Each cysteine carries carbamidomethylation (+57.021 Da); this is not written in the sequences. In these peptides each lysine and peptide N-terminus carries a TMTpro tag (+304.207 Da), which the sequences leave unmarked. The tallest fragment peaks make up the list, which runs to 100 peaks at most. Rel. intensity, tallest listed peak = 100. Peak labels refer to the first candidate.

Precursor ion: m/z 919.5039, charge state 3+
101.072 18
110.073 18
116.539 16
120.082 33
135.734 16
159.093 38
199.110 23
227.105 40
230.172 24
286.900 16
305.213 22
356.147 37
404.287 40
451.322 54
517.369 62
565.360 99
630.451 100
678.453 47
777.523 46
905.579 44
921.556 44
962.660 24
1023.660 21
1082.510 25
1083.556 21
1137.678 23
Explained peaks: 451.322 is y1 +K, 565.360 is y2 +N, 678.453 is y3 +I, 921.556 is y5 +GW, 404.287 is b1 +V, 517.369 is b2 +L, 630.451 is b3 +L, 777.523 is b4 +F, 905.579 is b5 +Q, 199.110 is PE-CO internal, 227.105 is PE internal, 356.147 is PEE internal, 101.072 is imm(Q), 120.082 is imm(F), 159.093 is imm(W), 305.213 is intact tag
Likeliest peptide: VLLFQTQSPEEMQGWINK
Probability correct: 99%
Monoisotopic mass: 2755.4864 Da; Precursor error: +1.3 ppm; Bonds covered: 9 of 17; Residues the ladder does not order: T6-Q13, G14-W15

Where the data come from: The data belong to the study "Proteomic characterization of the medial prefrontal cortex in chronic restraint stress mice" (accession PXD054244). The sample was taken from Mus musculus. The sample: material: medial prefrontal cortex. Protein cleavage by trypsin. Instrument used: Orbitrap Fusion Lumos.